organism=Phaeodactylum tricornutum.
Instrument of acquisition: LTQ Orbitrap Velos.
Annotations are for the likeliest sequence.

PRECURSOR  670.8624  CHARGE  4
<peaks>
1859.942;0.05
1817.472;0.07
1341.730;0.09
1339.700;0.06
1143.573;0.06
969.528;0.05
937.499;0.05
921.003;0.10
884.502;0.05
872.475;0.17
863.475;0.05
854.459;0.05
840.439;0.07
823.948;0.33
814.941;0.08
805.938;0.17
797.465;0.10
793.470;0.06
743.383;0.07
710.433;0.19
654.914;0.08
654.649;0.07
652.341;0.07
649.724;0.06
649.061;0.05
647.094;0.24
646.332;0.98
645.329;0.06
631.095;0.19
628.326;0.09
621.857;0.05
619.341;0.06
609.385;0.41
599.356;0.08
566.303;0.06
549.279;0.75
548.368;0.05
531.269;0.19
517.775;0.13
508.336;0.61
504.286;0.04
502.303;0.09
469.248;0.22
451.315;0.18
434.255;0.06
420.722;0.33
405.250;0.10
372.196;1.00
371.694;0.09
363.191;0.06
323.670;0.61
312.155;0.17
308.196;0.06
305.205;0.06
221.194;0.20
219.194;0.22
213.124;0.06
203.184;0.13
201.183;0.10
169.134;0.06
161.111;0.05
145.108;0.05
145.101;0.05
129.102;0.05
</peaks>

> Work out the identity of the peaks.
y1 at 451.315, y2 at 508.336, y3 at 609.385, y4 at 710.433, y5 at 797.465, y6 at 884.502, y9 at 1143.573, y11 at 1339.700, y14²⁺ at 823.948, y15²⁺ at 872.475, y16²⁺ at 921.003, y17²⁺ at 969.528, b1 at 434.255, b2 at 549.279, b3 at 646.332, b4 at 743.383, b5 at 840.439, b6 at 937.499, b10 at 1341.730, y14-H2O²⁺ at 814.941, y15-H2O²⁺ at 863.475, b2-H2O at 531.269, b3-H2O at 628.326, internal-PPL at 308.196, internal-PVD at 312.155, internal-PPPL at 405.250, internal-PPPPL at 502.303, internal-PPPPPL at 599.356, internal-PPLPVD at 619.341

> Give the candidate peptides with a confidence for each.
(itraq8)-EDPPPPPPPLPVDSGSSTTGK(itraq8) [almost certain]

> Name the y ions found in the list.
y1, y2, y3, y4, y5, y6, y9, y11, y14, y15, y16 and y17.

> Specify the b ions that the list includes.
b1, b2, b3, b4, b5, b6 and b10.

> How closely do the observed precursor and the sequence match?
The theoretical value, m/z 670.8627, yields a relative error of -0.4 ppm.

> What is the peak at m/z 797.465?
The peak at m/z 797.465 is the ion y5, which here means the last 5 residues (STTGK), charge 1+.